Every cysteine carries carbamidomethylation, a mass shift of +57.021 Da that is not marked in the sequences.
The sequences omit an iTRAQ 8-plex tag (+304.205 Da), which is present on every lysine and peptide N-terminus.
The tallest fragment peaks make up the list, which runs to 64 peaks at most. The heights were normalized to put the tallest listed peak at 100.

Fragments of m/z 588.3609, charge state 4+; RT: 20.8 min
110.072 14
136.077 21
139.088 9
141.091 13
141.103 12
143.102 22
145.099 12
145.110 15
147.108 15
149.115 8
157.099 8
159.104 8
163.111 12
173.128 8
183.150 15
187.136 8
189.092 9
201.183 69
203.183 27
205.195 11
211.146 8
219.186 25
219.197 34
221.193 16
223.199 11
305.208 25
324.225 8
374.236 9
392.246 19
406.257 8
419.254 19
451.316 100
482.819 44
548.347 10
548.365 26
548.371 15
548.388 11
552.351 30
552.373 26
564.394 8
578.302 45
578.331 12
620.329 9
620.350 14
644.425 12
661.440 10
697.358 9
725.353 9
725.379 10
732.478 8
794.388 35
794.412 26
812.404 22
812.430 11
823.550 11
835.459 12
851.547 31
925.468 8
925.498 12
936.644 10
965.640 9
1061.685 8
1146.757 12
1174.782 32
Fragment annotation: y1 451.32, y2 548.37, b1 419.25, b2 851.55, b3^2 482.82, b4 1061.69, b5 1174.78, b6^2 644.43, a2 823.55, a3 936.64, IPI internal 324.23, whole tag 305.21
Leading candidate: NKIPILVEAESPK [secure, 99%]
Elemental formula: C86[13C]21H184N25[15N]3O29
Cleavages seen: 8 of 12
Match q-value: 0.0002
Neutral mass: 2349.414 Da

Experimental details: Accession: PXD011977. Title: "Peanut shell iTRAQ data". The sample under study is from Arachis hypogaea. Sample conditions: run type: fraction series; material: shell; extract: high-pH reversed-phase peptide fraction; itraq channels: mixed treatment conditions. The proteins underwent trypsin digestion. The instrument used was TripleTOF 5600.